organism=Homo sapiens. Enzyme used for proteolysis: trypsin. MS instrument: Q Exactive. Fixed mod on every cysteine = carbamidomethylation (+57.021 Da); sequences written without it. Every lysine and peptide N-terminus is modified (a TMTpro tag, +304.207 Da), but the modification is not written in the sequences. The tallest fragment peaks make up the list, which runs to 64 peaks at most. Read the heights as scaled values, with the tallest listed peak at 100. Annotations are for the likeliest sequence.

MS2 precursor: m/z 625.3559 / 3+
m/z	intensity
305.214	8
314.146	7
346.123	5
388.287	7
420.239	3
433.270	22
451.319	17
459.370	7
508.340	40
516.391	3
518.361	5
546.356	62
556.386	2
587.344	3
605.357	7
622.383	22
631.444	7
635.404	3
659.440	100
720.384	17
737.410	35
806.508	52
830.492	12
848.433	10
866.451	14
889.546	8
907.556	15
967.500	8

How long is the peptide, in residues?
Number of residues: 11.

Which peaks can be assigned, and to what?
- y1+, 451.319
- y2+, 508.340
- y3+, 622.383
- y4+, 737.410
- y5+, 866.451
- y6+, 967.500
- b1+, 433.270
- b2+, 546.356
- b3+, 659.440
- b4+, 806.508
- b5+, 907.556
- y3-NH3+, 605.357
- y4-NH3+, 720.384
- b5-H2O+, 889.546
- a2+, 518.361
- a3+, 631.444
- int. TED, 346.123
- tag ion, 305.214

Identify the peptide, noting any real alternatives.
QLIFTTEDNGK
Probability correct: 0.99

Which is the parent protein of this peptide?
Translin-associated protein X (TSNAX, Q99598), residues 151 to 161.

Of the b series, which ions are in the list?
b1, b2, b3, b4 and b5.